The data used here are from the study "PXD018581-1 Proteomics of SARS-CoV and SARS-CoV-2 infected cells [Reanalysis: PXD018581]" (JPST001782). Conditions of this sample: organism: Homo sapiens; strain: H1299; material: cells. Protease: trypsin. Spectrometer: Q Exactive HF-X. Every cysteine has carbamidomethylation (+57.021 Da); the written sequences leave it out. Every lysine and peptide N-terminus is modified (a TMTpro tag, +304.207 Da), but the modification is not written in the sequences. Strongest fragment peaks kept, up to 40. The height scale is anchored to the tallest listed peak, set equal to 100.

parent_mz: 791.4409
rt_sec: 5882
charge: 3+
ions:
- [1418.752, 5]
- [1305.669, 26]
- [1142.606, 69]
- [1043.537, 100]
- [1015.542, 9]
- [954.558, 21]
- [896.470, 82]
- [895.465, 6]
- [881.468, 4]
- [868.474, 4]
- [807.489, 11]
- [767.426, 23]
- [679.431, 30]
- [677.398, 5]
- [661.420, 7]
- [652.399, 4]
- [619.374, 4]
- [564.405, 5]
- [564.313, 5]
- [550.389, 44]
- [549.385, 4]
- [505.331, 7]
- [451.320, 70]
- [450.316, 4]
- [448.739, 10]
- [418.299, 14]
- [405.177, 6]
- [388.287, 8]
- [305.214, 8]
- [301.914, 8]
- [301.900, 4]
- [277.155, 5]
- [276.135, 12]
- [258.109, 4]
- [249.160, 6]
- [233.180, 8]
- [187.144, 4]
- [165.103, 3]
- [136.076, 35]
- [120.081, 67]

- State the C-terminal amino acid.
  K, that is, lysine.

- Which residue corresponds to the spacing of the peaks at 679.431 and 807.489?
  With a residue mass of 128.059, glutamine (Q) matches the gap of 128.058.

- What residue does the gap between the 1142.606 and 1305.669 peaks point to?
  Peak-to-peak difference 163.063; matches tyrosine (Y), residue mass 163.063.

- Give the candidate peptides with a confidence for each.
  ISFDEFVYIFQEVK
Certainty: firm
Lower-ranked matches: none found

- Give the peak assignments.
  120.081 [F immonium], 136.076 [Y immonium], 249.160 [internal YI-CO], 258.109 [internal QE], 276.135 [internal FQ], 277.155 [internal YI], 305.214 [tag ion], 405.177 [internal FQE], 418.299 [b1], 451.320 [y1], 505.331 [b2], 550.389 [y2], 652.399 [b3], 661.420 [y3-H2O], 679.431 [y3], 767.426 [b4], 807.489 [y4], 868.474 [a5], 896.470 [b5], 954.558 [y5], 1015.542 [a6], 1043.537 [b6], 1142.606 [b7], 1305.669 [b8], 1418.752 [b9]

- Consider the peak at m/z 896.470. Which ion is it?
  m/z: 896.470 | Ion: b5 | Description: the first 5 residues (ISFDE), charge 1+

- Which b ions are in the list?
  b1, b2, b3, b4, b5, b6, b7, b8 and b9.

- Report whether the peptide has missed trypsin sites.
  No missed sites.